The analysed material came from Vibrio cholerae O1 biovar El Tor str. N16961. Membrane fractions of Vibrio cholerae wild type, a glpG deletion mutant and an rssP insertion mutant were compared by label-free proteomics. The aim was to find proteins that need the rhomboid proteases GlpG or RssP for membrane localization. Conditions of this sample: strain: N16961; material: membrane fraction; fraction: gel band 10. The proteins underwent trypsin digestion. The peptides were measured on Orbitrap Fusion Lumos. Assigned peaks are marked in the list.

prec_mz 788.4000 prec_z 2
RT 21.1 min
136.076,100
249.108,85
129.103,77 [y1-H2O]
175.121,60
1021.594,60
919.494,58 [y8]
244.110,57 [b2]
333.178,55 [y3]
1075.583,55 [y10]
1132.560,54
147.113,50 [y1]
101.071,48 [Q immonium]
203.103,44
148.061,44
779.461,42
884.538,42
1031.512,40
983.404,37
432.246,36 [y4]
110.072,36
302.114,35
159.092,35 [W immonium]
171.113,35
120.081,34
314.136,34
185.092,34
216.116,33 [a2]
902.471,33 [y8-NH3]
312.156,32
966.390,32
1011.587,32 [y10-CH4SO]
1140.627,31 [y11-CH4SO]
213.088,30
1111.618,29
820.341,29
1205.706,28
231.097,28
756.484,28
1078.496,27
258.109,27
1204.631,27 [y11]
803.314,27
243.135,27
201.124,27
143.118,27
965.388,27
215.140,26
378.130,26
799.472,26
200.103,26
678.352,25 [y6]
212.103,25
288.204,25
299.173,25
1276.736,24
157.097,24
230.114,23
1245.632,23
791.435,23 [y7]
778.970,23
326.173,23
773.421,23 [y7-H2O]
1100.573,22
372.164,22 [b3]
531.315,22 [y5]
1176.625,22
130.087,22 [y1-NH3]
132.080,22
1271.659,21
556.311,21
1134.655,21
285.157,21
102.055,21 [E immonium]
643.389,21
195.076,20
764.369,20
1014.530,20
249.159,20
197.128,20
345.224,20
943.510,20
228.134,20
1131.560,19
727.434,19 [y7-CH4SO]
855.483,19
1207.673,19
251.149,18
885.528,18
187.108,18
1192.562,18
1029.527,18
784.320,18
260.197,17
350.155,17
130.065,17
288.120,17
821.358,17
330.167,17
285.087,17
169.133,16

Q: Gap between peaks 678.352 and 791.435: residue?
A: Between the peaks lies a gap of 113.083, matching leucine or isoleucine (L/I), for which the residue mass is 113.084.

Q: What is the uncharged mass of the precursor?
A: 1574.785 Da, calculated as (m/z − 1.00728) × 2.

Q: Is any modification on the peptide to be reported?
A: Yes. Reportable: oxidation on M9.

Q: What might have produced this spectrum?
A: GWQEGVQLM[Oxidation]VVGEK
Est. probability: 90%
Also possible: none found

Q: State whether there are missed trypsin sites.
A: No.

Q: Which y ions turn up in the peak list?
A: y1, y3, y4, y5, y6, y7, y8, y10 and y11.